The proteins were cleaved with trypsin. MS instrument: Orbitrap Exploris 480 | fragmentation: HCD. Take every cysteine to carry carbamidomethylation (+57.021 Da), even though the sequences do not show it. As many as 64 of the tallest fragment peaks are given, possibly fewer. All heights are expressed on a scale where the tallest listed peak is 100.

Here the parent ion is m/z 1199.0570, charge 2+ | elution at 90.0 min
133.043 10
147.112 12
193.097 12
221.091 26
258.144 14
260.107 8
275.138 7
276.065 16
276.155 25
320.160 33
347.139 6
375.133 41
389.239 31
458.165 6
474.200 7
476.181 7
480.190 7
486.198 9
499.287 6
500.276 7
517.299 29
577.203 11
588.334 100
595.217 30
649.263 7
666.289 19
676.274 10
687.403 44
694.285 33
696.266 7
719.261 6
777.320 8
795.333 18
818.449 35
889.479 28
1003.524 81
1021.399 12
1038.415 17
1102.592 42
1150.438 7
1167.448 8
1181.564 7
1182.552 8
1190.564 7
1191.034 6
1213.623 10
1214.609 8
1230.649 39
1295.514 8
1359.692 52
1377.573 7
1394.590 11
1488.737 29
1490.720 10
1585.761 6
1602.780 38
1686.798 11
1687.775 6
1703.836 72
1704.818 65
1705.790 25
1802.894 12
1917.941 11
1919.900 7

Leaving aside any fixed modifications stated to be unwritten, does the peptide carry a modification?
Negative.

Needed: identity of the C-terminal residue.
K (lysine).

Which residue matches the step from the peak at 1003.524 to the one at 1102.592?
The residue mass of valine (V) is 99.068, which matches the gap of 99.068.

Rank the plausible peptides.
{"GYVCDVTNEEQVNAMVAQIEK": 0.99}

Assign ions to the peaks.
* 147.112 = y1
* 276.155 = y2
* 389.239 = y3
* 517.299 = y4
* 588.334 = y5
* 687.403 = y6
* 818.449 = y7
* 889.479 = y8
* 1003.524 = y9
* 1102.592 = y10
* 1230.649 = y11
* 1359.692 = y12
* 1488.737 = y13
* 1602.780 = y14
* 1703.836 = y15
* 1802.894 = y16
* 221.091 = b2
* 320.160 = b3
* 480.190 = b4
* 595.217 = b5
* 694.285 = b6
* 795.333 = b7
* 1038.415 = b9
* 1295.514 = b11
* 1394.590 = b12
* 258.144 = y2-H2O
* 499.287 = y4-H2O
* 500.276 = y4-NH3
* 1213.623 = y11-NH3
* 1585.761 = y14-NH3
* 1686.798 = y15-NH3
* 577.203 = b5-H2O
* 676.274 = b6-H2O
* 777.320 = b7-H2O
* 1021.399 = b9-NH3
* 1150.438 = b10-NH3
* 1377.573 = b12-NH3
* 193.097 = a2
* 666.289 = a6
* 260.107 = internal VC
* 276.065 = internal CD
* 375.133 = internal VCD
* 474.200 = internal VCDV
* 476.181 = internal CDVT
* 133.043 = imm C(cam)